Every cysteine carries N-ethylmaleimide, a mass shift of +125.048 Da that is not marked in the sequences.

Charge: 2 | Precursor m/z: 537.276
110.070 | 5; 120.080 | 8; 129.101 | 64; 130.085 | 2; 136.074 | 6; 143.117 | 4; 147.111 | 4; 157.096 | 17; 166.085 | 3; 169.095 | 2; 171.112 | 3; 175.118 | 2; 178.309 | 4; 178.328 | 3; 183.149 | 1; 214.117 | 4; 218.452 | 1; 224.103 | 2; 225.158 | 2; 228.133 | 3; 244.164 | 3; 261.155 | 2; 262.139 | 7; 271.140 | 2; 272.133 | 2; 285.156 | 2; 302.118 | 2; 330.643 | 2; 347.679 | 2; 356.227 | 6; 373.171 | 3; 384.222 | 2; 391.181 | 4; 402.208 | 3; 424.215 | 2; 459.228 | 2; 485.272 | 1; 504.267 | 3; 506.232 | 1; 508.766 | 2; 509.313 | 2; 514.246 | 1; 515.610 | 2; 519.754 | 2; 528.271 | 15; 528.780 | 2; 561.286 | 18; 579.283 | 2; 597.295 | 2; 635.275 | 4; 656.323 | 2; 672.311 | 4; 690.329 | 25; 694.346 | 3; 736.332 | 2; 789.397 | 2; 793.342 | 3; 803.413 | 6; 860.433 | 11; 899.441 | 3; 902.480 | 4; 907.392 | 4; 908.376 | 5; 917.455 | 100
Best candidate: GVGGLEGLEDK
Probability correct: 99%
PTMs: none
Elemental formula: C45H76N12O18
Theoretical neutral mass: 1072.5401 Da
Share of listed intensity explained: 76%
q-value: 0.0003
Neutral mass: 1072.537 Da
Labelled peaks: 917.455 [y9]; 129.101 [a2]; 690.329 [y6]; 561.286 [y5]; 157.096 [b2]; 528.271 [precursor-18(2+)]; 860.433 [y8]; 262.139 [y2]; 803.413 [y7]; 356.227 [a5]; 147.111 [y1]; 672.311 [y6-18]; 391.181 [y3]; 214.117 [b3]; 143.117 [int GL-28]; 171.112 [int GL]; 402.208 [y7(2+)]; 228.133 [int GGL]; 899.441 [y9-18]; 373.171 [y3-18]; 504.267 [y4]; 508.766 [y10(2+)]; 384.222 [b5]; 271.140 [b4]; 459.228 [y9(2+)]; 130.085 [y1-17]

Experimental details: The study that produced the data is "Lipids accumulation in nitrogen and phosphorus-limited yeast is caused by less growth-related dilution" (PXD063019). Species in the dataset: Yarrowia lipolytica and Rhodotorula toruloides. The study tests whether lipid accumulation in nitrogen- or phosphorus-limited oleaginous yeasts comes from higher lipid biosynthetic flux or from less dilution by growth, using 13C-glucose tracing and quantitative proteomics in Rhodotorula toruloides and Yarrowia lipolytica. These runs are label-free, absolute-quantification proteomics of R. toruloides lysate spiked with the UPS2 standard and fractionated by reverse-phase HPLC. Sample conditions: strain: IFO0880; material: cells; method: label-free data-dependent acquisition, Orbitrap Fusion Lumos. Proteolysis: trypsin. Peptides were fragmented with HCD.